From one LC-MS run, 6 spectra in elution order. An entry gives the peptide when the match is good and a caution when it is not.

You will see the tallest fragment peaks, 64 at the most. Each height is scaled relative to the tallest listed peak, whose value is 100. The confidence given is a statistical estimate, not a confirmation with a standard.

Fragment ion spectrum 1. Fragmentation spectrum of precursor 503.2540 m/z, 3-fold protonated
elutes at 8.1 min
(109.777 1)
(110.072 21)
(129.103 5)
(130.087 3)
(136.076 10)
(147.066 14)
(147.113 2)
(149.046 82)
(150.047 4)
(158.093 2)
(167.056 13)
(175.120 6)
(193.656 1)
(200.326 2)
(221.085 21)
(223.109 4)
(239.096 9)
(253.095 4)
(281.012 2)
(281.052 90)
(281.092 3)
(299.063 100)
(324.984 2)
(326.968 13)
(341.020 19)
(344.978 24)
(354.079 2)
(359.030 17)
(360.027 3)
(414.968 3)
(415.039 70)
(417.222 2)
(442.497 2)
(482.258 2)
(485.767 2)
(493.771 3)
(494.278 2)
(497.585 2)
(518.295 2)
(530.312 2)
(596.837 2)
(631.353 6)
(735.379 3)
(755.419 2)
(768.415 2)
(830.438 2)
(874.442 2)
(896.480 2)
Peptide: HDLVM(+15.99)QHTLQNR
Confidence: 0.90
Identified fragments:
(109.777 1) = none
(110.072 21) = imm H
(129.103 5) = none
(130.087 3) = none
(136.076 10) = none
(147.066 14) = none
(147.113 2) = none
(149.046 82) = none
(150.047 4) = none
(158.093 2) = y_1-17
(167.056 13) = none
(175.120 6) = y_1
(193.656 1) = none
(200.326 2) = none
(221.085 21) = none
(223.109 4) = none
(239.096 9) = none
(253.095 4) = b_2
(281.012 2) = none
(281.052 90) = none
(281.092 3) = none
(299.063 100) = none
(324.984 2) = none
(326.968 13) = none
(341.020 19) = none
(344.978 24) = none
(354.079 2) = none
(359.030 17) = none
(360.027 3) = none
(414.968 3) = none
(415.039 70) = none
(417.222 2) = y_3
(442.497 2) = none
(482.258 2) = none
(485.767 2) = none
(493.771 3) = none
(494.278 2) = none
(497.585 2) = precursor-17^3
(518.295 2) = none
(530.312 2) = y_4
(596.837 2) = none
(631.353 6) = y_5
(735.379 3) = none
(755.419 2) = none
(768.415 2) = y_6
(830.438 2) = none
(874.442 2) = none
(896.480 2) = y_7

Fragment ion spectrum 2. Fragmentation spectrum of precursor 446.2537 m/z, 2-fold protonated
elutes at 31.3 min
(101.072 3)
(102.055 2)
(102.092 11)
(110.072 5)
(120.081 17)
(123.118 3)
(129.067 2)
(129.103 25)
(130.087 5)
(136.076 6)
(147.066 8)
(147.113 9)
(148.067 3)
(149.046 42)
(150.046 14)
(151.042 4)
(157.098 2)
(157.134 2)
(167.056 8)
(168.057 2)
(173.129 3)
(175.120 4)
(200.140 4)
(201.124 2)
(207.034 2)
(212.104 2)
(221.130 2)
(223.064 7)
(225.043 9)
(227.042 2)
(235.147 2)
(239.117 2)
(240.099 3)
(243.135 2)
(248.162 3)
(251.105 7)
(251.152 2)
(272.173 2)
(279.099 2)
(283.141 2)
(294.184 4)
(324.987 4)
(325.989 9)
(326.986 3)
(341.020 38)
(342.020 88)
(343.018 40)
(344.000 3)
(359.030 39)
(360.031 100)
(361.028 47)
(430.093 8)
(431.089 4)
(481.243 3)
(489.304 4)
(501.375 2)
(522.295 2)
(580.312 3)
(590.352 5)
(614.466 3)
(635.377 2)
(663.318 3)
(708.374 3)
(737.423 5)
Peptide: QQLEVFK
Confidence: 0.90
Identified fragments:
(101.072 3) = a_1
(102.055 2) = imm E
(102.092 11) = none
(110.072 5) = none
(120.081 17) = imm F
(123.118 3) = none
(129.067 2) = none
(129.103 25) = y_1-18
(130.087 5) = y_1-17
(136.076 6) = none
(147.066 8) = none
(147.113 9) = y_1
(148.067 3) = none
(149.046 42) = none
(150.046 14) = none
(151.042 4) = none
(157.098 2) = none
(157.134 2) = none
(167.056 8) = none
(168.057 2) = none
(173.129 3) = none
(175.120 4) = none
(200.140 4) = none
(201.124 2) = none
(207.034 2) = none
(212.104 2) = none
(221.130 2) = none
(223.064 7) = none
(225.043 9) = none
(227.042 2) = none
(235.147 2) = none
(239.117 2) = b_2-18
(240.099 3) = b_2-17
(243.135 2) = none
(248.162 3) = none
(251.105 7) = none
(251.152 2) = none
(272.173 2) = none
(279.099 2) = none
(283.141 2) = none
(294.184 4) = y_2
(324.987 4) = none
(325.989 9) = none
(326.986 3) = none
(341.020 38) = none
(342.020 88) = none
(343.018 40) = none
(344.000 3) = none
(359.030 39) = none
(360.031 100) = none
(361.028 47) = none
(430.093 8) = none
(431.089 4) = none
(481.243 3) = b_4-18
(489.304 4) = none
(501.375 2) = none
(522.295 2) = y_4
(580.312 3) = b_5-18
(590.352 5) = none
(614.466 3) = none
(635.377 2) = y_5
(663.318 3) = none
(708.374 3) = none
(737.423 5) = none

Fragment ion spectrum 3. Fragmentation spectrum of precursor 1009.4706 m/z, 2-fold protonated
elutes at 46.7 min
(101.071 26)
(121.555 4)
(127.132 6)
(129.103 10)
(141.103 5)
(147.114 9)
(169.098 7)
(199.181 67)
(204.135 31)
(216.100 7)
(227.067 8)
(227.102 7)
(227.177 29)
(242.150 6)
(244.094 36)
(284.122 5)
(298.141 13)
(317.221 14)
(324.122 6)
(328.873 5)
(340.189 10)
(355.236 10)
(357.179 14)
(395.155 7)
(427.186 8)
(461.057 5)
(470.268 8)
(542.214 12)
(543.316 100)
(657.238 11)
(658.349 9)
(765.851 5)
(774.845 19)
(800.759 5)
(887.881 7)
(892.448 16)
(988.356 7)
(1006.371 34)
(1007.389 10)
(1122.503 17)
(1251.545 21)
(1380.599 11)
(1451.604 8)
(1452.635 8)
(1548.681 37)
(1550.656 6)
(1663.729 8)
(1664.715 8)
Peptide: IIQDPAEEDDSFDPEIGK
Confidence: 0.99
Identified fragments:
(101.071 26) = imm Q
(121.555 4) = none
(127.132 6) = none
(129.103 10) = y_1-18
(141.103 5) = int. PA-28
(147.114 9) = y_1
(169.098 7) = int. PA
(199.181 67) = a_2
(204.135 31) = y_2
(216.100 7) = int. QD-28
(227.067 8) = none
(227.102 7) = int. PE
(227.177 29) = b_2
(242.150 6) = int. IQ
(244.094 36) = int. QD
(284.122 5) = none
(298.141 13) = int. PAE
(317.221 14) = y_3
(324.122 6) = none
(328.873 5) = none
(340.189 10) = int. PEI
(355.236 10) = b_3
(357.179 14) = int. IQD
(395.155 7) = none
(427.186 8) = int. PAEE
(461.057 5) = none
(470.268 8) = b_4
(542.214 12) = int. PAEED
(543.316 100) = y_5
(657.238 11) = int. PAEEDD
(658.349 9) = y_6
(765.851 5) = none
(774.845 19) = y_14^2
(800.759 5) = none
(887.881 7) = y_16-17^2
(892.448 16) = y_8
(988.356 7) = none
(1006.371 34) = none
(1007.389 10) = none
(1122.503 17) = y_10
(1251.545 21) = y_11
(1380.599 11) = y_12
(1451.604 8) = none
(1452.635 8) = none
(1548.681 37) = y_14
(1550.656 6) = none
(1663.729 8) = none
(1664.715 8) = none

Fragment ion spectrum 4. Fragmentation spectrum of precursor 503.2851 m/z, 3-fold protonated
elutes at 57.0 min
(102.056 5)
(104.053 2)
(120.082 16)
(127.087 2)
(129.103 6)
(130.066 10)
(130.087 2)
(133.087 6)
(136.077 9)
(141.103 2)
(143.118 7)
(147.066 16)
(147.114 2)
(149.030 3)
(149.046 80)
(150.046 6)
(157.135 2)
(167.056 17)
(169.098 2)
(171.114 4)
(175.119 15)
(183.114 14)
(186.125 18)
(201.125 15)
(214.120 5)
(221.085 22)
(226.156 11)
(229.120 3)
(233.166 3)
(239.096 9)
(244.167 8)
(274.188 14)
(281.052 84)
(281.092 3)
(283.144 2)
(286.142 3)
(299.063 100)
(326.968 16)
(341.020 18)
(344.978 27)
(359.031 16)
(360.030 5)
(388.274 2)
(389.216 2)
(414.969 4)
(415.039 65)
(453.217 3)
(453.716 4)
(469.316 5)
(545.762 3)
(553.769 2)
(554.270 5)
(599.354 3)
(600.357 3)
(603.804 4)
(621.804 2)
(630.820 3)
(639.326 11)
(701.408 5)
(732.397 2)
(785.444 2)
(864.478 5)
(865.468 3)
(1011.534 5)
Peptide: NVIGIFYTMPKPK
Confidence: 0.90
Identified fragments:
(102.056 5) = none
(104.053 2) = imm M
(120.082 16) = imm F
(127.087 2) = none
(129.103 6) = y_1-18
(130.066 10) = none
(130.087 2) = y_1-17
(133.087 6) = none
(136.077 9) = imm Y
(141.103 2) = none
(143.118 7) = none
(147.066 16) = none
(147.114 2) = y_1
(149.030 3) = none
(149.046 80) = none
(150.046 6) = none
(157.135 2) = none
(167.056 17) = none
(169.098 2) = none
(171.114 4) = none
(175.119 15) = none
(183.114 14) = none
(186.125 18) = a_2
(201.125 15) = none
(214.120 5) = b_2
(221.085 22) = none
(226.156 11) = y_2-18
(229.120 3) = none
(233.166 3) = none
(239.096 9) = none
(244.167 8) = y_2
(274.188 14) = none
(281.052 84) = none
(281.092 3) = none
(283.144 2) = none
(286.142 3) = none
(299.063 100) = none
(326.968 16) = none
(341.020 18) = none
(344.978 27) = none
(359.031 16) = none
(360.030 5) = none
(388.274 2) = none
(389.216 2) = none
(414.969 4) = none
(415.039 65) = none
(453.217 3) = none
(453.716 4) = none
(469.316 5) = y_4
(545.762 3) = none
(553.769 2) = none
(554.270 5) = none
(599.354 3) = none
(600.357 3) = y_5
(603.804 4) = none
(621.804 2) = none
(630.820 3) = none
(639.326 11) = none
(701.408 5) = y_6
(732.397 2) = none
(785.444 2) = none
(864.478 5) = y_7
(865.468 3) = none
(1011.534 5) = y_8

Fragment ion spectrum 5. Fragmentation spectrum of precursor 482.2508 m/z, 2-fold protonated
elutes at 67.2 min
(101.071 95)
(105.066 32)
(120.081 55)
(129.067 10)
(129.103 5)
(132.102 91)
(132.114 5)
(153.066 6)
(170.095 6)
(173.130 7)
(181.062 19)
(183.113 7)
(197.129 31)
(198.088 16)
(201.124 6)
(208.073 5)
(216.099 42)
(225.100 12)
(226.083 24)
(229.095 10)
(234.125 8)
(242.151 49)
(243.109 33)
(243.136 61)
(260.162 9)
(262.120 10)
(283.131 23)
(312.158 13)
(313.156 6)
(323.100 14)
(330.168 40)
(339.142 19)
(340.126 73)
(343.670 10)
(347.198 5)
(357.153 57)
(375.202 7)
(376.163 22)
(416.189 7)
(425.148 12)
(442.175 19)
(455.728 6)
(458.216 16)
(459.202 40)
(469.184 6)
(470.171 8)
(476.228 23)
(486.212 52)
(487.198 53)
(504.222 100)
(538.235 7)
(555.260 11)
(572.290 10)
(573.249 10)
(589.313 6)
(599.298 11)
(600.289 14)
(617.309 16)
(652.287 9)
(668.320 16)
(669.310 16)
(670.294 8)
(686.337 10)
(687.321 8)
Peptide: QNNFLSQL
Confidence: 0.99
Identified fragments:
(101.071 95) = a_1
(105.066 32) = none
(120.081 55) = imm F
(129.067 10) = none
(129.103 5) = none
(132.102 91) = y_1
(132.114 5) = none
(153.066 6) = none
(170.095 6) = none
(173.130 7) = int. LS-28
(181.062 19) = none
(183.113 7) = int. LS-18
(197.129 31) = none
(198.088 16) = int. SQ-18
(201.124 6) = int. LS
(208.073 5) = none
(216.099 42) = int. SQ
(225.100 12) = b_2-18
(226.083 24) = b_2-17
(229.095 10) = int. NN
(234.125 8) = int. NF-28
(242.151 49) = y_2-18
(243.109 33) = b_2
(243.136 61) = y_2-17
(260.162 9) = y_2
(262.120 10) = int. NF
(283.131 23) = none
(312.158 13) = none
(313.156 6) = none
(323.100 14) = none
(330.168 40) = y_3-17
(339.142 19) = b_3-18
(340.126 73) = b_3-17
(343.670 10) = none
(347.198 5) = y_3
(357.153 57) = b_3
(375.202 7) = int. NFL
(376.163 22) = int. NNF
(416.189 7) = none
(425.148 12) = none
(442.175 19) = none
(455.728 6) = none
(458.216 16) = none
(459.202 40) = none
(469.184 6) = none
(470.171 8) = none
(476.228 23) = a_4
(486.212 52) = b_4-18
(487.198 53) = b_4-17
(504.222 100) = b_4
(538.235 7) = none
(555.260 11) = none
(572.290 10) = none
(573.249 10) = none
(589.313 6) = a_5
(599.298 11) = b_5-18
(600.289 14) = none
(617.309 16) = b_5
(652.287 9) = none
(668.320 16) = none
(669.310 16) = none
(670.294 8) = none
(686.337 10) = b_6-18
(687.321 8) = b_6-17

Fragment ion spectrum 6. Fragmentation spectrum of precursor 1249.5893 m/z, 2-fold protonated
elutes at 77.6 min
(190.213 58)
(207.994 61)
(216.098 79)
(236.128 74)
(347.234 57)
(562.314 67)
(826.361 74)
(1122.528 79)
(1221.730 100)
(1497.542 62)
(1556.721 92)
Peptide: SQNDVDALVEQLTM(+15.99)SSSDSQSIK
Confidence: 0.60
Other candidates: other - 0.40
Identified fragments:
(190.213 58) = none
(207.994 61) = none
(216.098 79) = b_2
(236.128 74) = none
(347.234 57) = y_3
(562.314 67) = y_5
(826.361 74) = b_8-17
(1122.528 79) = y_11-64
(1221.730 100) = none
(1497.542 62) = none
(1556.721 92) = y_14

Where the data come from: The biological material was derived from Saccharomyces cerevisiae. Percoll-gradient purified mitochondria from YPGlyA-grown cells, guanidine lysis, acetone precipitation, tryptic digestion; Evosep One with Orbitrap Exploris 480, DDA positive mode; searches include phosphoadenosine (HKSTY) and phosphorylation variable modifications. Sample conditions: material: mitochondria; genotype: fmp40 deletion; method: Orbitrap Exploris 480, DDA positive mode. Cleavage enzyme: trypsin. Precursors were fragmented using HCD.